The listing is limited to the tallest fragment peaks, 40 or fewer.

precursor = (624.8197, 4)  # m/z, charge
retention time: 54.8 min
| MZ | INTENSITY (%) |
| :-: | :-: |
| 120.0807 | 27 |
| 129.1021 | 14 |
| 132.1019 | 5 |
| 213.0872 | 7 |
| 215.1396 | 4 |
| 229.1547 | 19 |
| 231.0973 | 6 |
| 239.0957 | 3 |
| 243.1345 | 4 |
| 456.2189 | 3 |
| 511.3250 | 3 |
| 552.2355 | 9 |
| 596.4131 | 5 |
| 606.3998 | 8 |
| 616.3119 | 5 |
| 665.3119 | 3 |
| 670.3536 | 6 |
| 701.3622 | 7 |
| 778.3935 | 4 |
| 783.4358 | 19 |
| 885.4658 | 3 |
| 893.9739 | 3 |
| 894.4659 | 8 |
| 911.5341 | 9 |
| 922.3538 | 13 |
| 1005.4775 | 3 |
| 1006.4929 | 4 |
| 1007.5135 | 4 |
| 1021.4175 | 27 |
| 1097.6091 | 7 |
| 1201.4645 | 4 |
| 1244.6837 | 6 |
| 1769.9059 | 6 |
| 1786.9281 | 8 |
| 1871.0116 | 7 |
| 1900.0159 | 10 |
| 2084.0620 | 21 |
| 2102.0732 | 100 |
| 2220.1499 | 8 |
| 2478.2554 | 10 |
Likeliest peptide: SPRDITLKWFKNGNELSDFQT
Chance of being right: 0.90
Modified residues: none
Chemical formula: C112H170N30O35
Theoretical neutral mass: 2495.2445 Da
Mass error: +2.1 ppm
Intensity explained: 58%
Neutral mass: 2495.250 Da
Residues the ladder does not order: S1-D4, I5-T6, K11-E15, S17-D18, F19-T21
Peaks accounted for: 120.0807 (immonium F), 215.1396 (IT internal), 231.0973 (y2-NH3), 243.1345 (EL internal), 456.2189 (b4), 670.3536 (b6), 701.3622 (b18+++), 783.4358 (b7), 893.9739 (b15++), 911.5341 (b8), 1097.6091 (b9), 1244.6837 (b10), 1769.9059 (b15-NH3), 1786.9281 (b15), 1900.0159 (b16), 2084.0620 (b18-H2O), 2102.0732 (b18)

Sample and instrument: The origin of the sample is Homo sapiens. Sample conditions: strain: C1R.B*07:02; material: B-lymphoblastoid cells; genotype: transfected with HLA-B*07:02; treatment: uninfected; extract: HLA class I peptides immunopurified with W6/32 antibody; fraction: pool 8. Which protease was used? None; the peptides were measured undigested. Spectrometer: Q Exactive.